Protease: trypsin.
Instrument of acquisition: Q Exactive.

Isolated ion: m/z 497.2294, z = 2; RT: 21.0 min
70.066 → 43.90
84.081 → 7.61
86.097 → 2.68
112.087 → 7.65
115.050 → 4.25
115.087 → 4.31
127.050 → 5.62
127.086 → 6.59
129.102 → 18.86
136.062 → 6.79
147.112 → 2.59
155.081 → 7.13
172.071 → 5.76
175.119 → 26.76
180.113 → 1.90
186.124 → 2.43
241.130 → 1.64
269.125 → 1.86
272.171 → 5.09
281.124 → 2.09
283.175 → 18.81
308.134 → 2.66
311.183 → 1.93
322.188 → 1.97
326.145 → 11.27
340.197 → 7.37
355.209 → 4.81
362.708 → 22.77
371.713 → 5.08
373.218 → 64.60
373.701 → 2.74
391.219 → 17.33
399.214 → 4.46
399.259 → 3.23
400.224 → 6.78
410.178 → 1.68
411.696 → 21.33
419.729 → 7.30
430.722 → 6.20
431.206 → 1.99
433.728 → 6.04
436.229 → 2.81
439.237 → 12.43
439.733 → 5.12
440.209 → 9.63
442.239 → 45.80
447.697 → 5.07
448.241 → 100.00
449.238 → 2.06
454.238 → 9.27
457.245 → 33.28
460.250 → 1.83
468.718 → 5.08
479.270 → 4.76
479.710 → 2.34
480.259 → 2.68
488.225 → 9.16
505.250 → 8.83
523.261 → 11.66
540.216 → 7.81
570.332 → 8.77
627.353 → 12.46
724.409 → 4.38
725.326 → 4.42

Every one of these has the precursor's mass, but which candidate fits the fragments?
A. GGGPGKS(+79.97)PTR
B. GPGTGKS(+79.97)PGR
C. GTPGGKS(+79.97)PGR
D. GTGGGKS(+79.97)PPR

(A)

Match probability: 0.99
Ions assigned: 70.07 imm(P), 84.08 imm(K-NH3), 112.09 imm(R-NH3), 115.05 b2, 127.09 int GP-CO, 155.08 int GP, 172.07 b3, 175.12 y1, 186.12 int GK, 241.13 a4, 269.13 b4, 283.18 int PGK, 308.13 b5-H2O, 326.15 b5, 340.20 int GPGK, 355.21 y3-H2O, 362.71 y7-H3PO4++, 373.22 y3, 391.22 y8-H3PO4++, 411.70 y7++, 419.73 y9-H3PO4++, 431.21 y8-H2O++, 436.23 b6-H2O, 440.21 y8++, 442.24 y4-H3PO4, 448.24 prec-H3PO4++, 454.24 b6, 468.72 y9++, 488.23 prec-H2O++, 523.26 b7-H3PO4, 540.22 y4, 570.33 y5-H3PO4, 627.35 y6-H3PO4, 724.41 y7-H3PO4, 725.33 y6